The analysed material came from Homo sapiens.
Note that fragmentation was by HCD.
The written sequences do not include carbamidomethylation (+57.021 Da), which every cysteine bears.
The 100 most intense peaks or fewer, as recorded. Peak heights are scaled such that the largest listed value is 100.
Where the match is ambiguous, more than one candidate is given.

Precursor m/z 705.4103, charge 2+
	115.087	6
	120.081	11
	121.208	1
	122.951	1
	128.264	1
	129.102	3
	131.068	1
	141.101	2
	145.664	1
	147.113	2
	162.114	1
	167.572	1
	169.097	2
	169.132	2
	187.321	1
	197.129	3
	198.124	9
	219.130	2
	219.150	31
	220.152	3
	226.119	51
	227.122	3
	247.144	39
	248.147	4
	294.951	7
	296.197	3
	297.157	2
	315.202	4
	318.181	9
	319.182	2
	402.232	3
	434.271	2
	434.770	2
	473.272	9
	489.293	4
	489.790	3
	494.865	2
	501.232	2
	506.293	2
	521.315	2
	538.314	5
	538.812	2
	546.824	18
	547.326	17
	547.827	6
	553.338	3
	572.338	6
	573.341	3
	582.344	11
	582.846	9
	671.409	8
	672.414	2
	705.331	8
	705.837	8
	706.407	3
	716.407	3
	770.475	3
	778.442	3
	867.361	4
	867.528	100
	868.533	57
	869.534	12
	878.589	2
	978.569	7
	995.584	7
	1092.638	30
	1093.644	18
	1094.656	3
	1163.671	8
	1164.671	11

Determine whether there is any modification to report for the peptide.
The answer is no.

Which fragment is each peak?
  147.113 y1
  315.202 y3
  402.232 y4
  473.272 y5
  572.338 y6
  671.409 y7
  770.475 y8
  867.528 y9
  434.271 y9^2+
  995.584 y10
  1092.638 y11
  546.824 y11^2+
  1163.671 y12
  582.344 y12^2+
  247.144 b2
  318.181 b3
  129.102 y1-H2O
  978.569 y10-NH3
  489.293 y10-H2O^2+
  538.314 y11-NH3^2+
  219.150 a2
  141.101 internal-AP-CO
  169.097 internal-AP
  169.132 internal-PV-CO
  197.129 internal-PV
  198.124 internal-PQ-CO
  226.119 internal-PQ
  296.197 internal-PVV
  297.157 internal-APQ
  553.338 internal-PVVVAS
  120.081 imm. F
  220.152 a2 13C
  227.122 internal-PQ 13C
  248.147 b2 13C
  319.182 b3 13C
  434.770 y9^2+ 13C
  489.790 y10-H2O^2+ 13C
  538.812 y11-NH3^2+ 13C
  547.326 y11^2+ 13C
  547.827 y11^2+ 13C2
  573.341 y6 13C
  582.846 y12^2+ 13C
  672.414 y7 13C
  868.533 y9 13C
  869.534 y9 13C2
  1093.644 y11 13C
  1094.656 y11 13C2
  1164.671 y12 13C

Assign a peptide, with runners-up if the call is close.
FVAPQPVVVASPAK - confident

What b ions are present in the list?
b2 and b3.